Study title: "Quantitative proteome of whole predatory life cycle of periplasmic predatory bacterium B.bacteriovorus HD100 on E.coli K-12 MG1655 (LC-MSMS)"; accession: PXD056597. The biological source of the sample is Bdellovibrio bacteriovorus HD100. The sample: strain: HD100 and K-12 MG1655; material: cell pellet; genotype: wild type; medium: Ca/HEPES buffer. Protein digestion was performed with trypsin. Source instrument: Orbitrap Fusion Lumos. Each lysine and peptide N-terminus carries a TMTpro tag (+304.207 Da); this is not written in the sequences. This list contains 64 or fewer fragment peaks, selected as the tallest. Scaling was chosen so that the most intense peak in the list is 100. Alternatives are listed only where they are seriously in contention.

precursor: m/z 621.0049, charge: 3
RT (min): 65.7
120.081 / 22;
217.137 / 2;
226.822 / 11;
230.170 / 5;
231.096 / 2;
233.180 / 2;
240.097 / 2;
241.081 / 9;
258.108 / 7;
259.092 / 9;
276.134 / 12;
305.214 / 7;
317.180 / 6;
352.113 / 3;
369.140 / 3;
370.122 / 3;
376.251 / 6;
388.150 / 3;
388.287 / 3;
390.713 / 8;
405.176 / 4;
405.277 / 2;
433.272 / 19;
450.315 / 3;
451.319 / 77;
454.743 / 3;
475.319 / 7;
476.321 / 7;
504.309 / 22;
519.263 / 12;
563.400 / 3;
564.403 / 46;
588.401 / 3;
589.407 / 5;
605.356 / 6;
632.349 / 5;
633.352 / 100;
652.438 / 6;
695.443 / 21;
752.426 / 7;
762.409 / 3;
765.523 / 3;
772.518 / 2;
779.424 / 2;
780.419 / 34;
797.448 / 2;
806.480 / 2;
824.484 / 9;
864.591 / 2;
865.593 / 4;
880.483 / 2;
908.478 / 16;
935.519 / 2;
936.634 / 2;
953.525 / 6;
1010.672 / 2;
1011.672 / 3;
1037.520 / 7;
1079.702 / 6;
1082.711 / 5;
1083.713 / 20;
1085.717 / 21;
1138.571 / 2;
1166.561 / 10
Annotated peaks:
* 120.081 = F immonium
* 231.096 = EE-CO internal
* 240.097 = QE-H2O internal
* 241.081 = EE-H2O internal
* 258.108 = QE internal
* 259.092 = EE internal
* 276.134 = FQ internal
* 305.214 = intact tag
* 405.176 = EFQ internal
* 405.277 = a1
* 433.272 = b1
* 451.319 = y1
* 504.309 = b2
* 564.403 = y2
* 605.356 = a3
* 633.352 = b3
* 695.443 = y3
* 752.426 = a4
* 762.409 = b4-H2O
* 780.419 = b4
* 806.480 = y4-H2O
* 824.484 = y4
* 880.483 = a5
* 908.478 = b5
* 935.519 = y5-H2O
* 953.525 = y5
* 1037.520 = b6
* 1138.571 = a7
* 1166.561 = b7
Candidate sequences: {"QAEFQEEMLK": "confident"}
PTMs: only the fixed ones | Theoretical neutral mass: 1859.9948 Da | Mass error: -1.1 ppm | Matched intensity: 72% | Bonds covered: 9 of 9 | From protein: OmpH protein (ompH, Q6MMX8) | Protein's organism: Bdellovibrio bacteriovorus | Observed mass: 1859.993 Da